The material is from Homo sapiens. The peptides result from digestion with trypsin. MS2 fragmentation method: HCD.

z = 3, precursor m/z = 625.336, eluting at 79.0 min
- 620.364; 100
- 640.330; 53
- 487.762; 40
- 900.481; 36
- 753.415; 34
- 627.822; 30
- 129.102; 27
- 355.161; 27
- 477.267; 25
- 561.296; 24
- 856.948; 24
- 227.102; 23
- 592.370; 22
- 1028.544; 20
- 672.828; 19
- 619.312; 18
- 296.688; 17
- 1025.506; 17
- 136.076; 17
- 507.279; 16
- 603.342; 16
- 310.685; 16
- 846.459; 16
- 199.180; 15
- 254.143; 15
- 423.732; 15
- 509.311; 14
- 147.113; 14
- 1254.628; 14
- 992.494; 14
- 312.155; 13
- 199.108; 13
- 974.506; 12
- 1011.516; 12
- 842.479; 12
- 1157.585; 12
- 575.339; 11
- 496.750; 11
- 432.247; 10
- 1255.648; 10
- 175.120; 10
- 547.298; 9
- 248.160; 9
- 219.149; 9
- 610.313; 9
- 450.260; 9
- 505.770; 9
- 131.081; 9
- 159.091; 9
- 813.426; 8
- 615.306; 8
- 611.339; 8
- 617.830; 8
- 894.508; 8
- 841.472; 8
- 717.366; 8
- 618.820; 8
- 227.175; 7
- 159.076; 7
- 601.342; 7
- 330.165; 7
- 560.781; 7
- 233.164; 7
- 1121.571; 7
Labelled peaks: 620.364 [b5]; 640.330 [y6]; 487.762 [b8++]; 900.481 [y8]; 753.415 [y7]; 627.822 [y11++]; 129.102 [y1-H2O]; 355.161 [internal PEQ]; 477.267 [y5]; 561.296 [b9++]; 227.102 [internal PE]; 592.370 [a5]; 1028.544 [y9]; 619.312 [y11-NH3++]; 136.076 [immonium Y]; 507.279 [b4]; 603.342 [b5-NH3]; 310.685 [b5++]; 846.459 [b7]; 254.143 [b4++]; 423.732 [b7++]; 147.113 [y1]; 1254.628 [y11]; 312.155 [y6-NH3++]; 199.108 [internal PE-CO]; 1011.516 [y9-NH3]; 1157.585 [y10]; 432.247 [b3-H2O]; 248.160 [y2]; 450.260 [b3]; 505.770 [y9-H2O++]; 131.081 [internal GT-CO]; 618.820 [y11-H2O++]; 159.076 [internal GT]
Likeliest peptide: (carb)-RLHGLPEQFLYGTATK
Match confidence: 99%
PTMs: carbamylation on the N-terminus
Calculated monoisotopic mass: 1872.9846 Da
Intensity explained: 69%
Bond coverage: 11 of 15
Species: Homo sapiens